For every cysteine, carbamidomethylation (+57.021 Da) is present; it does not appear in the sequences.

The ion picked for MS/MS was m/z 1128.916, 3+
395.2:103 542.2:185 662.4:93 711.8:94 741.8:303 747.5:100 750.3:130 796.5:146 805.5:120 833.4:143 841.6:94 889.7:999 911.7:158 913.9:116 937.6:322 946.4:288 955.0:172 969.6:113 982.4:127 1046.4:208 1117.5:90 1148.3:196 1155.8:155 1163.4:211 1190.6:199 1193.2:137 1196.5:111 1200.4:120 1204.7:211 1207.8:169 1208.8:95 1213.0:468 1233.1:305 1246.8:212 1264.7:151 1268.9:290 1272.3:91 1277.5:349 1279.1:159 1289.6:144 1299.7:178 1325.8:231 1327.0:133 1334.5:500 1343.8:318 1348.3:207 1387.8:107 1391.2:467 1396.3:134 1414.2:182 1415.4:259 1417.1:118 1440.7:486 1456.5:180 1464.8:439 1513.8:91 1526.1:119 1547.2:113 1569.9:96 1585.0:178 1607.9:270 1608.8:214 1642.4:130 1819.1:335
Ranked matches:
#1 NTELFLNELEQYIPAGANVLFAHLMAGGVPR, 0.90
Modified residues: none; Formula: C154H238N40O44S; Theoretical neutral mass: 3383.7336 Da; Cleavages seen: 11 of 30; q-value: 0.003; Protein: Uncharacterized protein (Bd2386, Q6MKK2); Taxon: Bdellovibrio bacteriovorus; Measured neutral mass: 3383.726 Da; Order not fixed by the main ion series: N1-F5, L9-Y12, P14-A15, G16-A17, N18-L20, F21-A22, H23-M25, A26-R31
Ion assignments:
395.2 103 ?
542.2 185 ?
662.4 93 ?
711.8 94 ?
741.8 303 y14++
747.5 100 ?
750.3 130 ?
796.5 146 ?
805.5 120 y16++
833.4 143 ?
841.6 94 ?
889.7 999 y18++
911.7 158 ?
913.9 116 ?
937.6 322 y9
946.4 288 y19++
955.0 172 ?
969.6 113 ?
982.4 127 ?
1046.4 208 ?
1117.5 90 ?
1148.3 196 ?
1155.8 155 y11
1163.4 211 ?
1190.6 199 ?
1193.2 137 ?
1196.5 111 ?
1200.4 120 ?
1204.7 211 ?
1207.8 169 ?
1208.8 95 ?
1213.0 468 y23++
1233.1 305 ?
1246.8 212 ?
1264.7 151 ?
1268.9 290 y12 or y24-NH3++
1272.3 91 ?
1277.5 349 y24++
1279.1 159 ?
1289.6 144 ?
1299.7 178 ?
1325.8 231 ?
1327.0 133 ?
1334.5 500 y25++
1343.8 318 ?
1348.3 207 ?
1387.8 107 ?
1391.2 467 y26++
1396.3 134 ?
1414.2 182 ?
1415.4 259 b25++
1417.1 118 ?
1440.7 486 ?
1456.5 180 ?
1464.8 439 ?
1513.8 91 ?
1526.1 119 ?
1547.2 113 ?
1569.9 96 ?
1585.0 178 ?
1607.9 270 b13
1608.8 214 b13 isotope
1642.4 130 ?
1819.1 335 ?

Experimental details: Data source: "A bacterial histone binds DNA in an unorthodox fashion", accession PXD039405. The sample: organism: Bdellovibrio bacteriovorus; material: cells; extract: sucrose gradient top fraction (soluble cytosolic proteins); method: LTQ Orbitrap Velos, CID, 120 min stepped gradient. Proteins were cut into peptides with trypsin. Fragmentation was carried out by CID. Expect fragment mass errors of up to 0.5 m/z.